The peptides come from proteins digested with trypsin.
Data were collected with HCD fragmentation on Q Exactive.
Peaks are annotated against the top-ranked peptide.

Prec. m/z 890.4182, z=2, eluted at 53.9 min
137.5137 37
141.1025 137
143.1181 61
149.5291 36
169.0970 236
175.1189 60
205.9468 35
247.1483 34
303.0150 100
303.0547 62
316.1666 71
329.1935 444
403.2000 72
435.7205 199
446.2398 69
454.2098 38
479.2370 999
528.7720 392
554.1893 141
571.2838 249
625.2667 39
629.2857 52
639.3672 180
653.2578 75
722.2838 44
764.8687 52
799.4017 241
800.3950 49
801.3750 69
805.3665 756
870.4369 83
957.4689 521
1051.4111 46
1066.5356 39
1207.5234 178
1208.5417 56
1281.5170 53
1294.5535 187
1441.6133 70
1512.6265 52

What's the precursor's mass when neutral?
The value is 1778.822 Da, the product of (m/z − 1.00728) and 2.

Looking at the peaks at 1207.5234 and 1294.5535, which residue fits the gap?
Delta = 87.0301; match: serine (S) (residue mass 87.0320).

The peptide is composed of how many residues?
Residue count: 17.

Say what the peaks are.
y1 = 175.1189, y3 = 329.1935, y6 = 639.3672, y7 = 799.4017, y8 = 870.4369, y8++ = 435.7205, y9 = 957.4689, y9++ = 479.2370, y10++ = 528.7720, y11 = 1207.5234, y12 = 1294.5535, y15++ = 805.3665, a2 = 143.1181, internal PA-CO = 141.1025, internal PA = 169.0970, internal PAF = 316.1666, internal PAFS = 403.2000, internal PAFSC(+47.98) = 554.1893, internal PAFSC(+47.98)V = 653.2578

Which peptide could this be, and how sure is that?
{"AVPAFSC(+47.98)VSAC(+57.02)GPRPGR": "highly likely"}

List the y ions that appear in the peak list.
y1, y3, y6, y7, y8, y9, y10, y11, y12 and y15.

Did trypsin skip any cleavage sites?
Count: 0.